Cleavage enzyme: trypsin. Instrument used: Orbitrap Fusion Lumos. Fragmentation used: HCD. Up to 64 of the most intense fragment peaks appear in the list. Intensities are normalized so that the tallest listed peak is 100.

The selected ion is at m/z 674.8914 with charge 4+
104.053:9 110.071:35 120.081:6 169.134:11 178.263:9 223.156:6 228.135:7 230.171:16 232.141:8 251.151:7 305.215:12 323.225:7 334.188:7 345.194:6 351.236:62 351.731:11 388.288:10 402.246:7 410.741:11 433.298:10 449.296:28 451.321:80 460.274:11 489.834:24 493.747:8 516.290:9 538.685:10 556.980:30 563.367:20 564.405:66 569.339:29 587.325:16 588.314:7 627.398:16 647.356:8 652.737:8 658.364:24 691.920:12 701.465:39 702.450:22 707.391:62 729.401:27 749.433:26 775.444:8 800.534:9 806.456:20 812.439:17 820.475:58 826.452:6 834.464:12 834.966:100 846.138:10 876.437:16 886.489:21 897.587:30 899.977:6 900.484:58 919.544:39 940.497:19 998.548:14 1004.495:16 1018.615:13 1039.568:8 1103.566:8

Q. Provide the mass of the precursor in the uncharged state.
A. With 1.00728 as the proton mass, (m/z − 1.00728) × 4 = 2695.536 Da.

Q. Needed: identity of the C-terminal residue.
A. K (lysine).

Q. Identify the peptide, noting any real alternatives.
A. (+304.21)-QK(+304.21)LFQEDNGMPVHLK(+304.21), high

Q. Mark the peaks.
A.
mz,ion
451.321,y1
564.405,y2
701.465,y3
351.236,y3^2
800.534,y4
897.587,y5
449.296,y5^2
489.834,b3^2
563.367,b4^2
627.398,b5^2
691.920,b6^2
749.433,b7^2
806.456,b8^2
834.966,b9^2
900.484,b10^2
998.548,b12^2
826.452,b9-NH3^2
940.497,b11-NH3^2
223.156,int. HL-CO
251.151,int. HL
334.188,int. PVH
104.053,imm M
110.071,imm H
120.081,imm F
305.215,tag ion

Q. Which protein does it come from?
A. Cytochrome c oxidase subunit 7A2, mitochondrial (Cox7a2, P48771), residues 32 to 46.

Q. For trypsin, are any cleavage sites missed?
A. 1 found, after K2.